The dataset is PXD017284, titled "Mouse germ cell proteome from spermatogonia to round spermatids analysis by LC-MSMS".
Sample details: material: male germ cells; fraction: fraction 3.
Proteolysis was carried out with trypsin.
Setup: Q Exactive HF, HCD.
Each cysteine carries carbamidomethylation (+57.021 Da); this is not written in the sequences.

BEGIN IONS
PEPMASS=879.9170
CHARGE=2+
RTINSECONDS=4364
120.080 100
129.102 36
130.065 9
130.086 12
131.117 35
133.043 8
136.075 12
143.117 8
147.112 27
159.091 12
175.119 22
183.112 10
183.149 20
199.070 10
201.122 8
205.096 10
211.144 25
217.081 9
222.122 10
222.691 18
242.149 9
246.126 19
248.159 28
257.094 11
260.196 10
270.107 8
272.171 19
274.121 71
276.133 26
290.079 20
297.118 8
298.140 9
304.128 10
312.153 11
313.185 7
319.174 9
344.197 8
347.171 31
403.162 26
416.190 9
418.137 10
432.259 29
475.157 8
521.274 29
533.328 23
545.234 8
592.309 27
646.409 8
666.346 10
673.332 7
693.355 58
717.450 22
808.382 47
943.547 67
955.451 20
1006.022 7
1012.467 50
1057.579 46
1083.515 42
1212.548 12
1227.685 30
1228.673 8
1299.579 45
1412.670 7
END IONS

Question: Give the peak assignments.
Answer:
- F immonium, 120.080
- y1-H2O+, 129.102
- y1-NH3+, 130.086
- C(cam) immonium, 133.043
- y1+, 147.112
- y2+, 248.159
- int AFG, 276.133
- a4+, 319.174
- b4+, 347.171
- y4+, 521.274
- y5+, 592.309
- y6+, 693.355
- y7+, 808.382
- y8+, 955.451
- y9+, 1012.467
- y10+, 1083.515
- y11+, 1212.548
- y12+, 1299.579
- y13+, 1412.670

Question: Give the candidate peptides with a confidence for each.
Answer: AAFGLSEAGFN[Deamidated]TACLTK
Match confidence: firm, 99%
Close rivals: none found

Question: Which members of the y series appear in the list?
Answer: y1, y2, y4, y5, y6, y7, y8, y9, y10, y11, y12 and y13.

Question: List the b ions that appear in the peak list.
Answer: b4.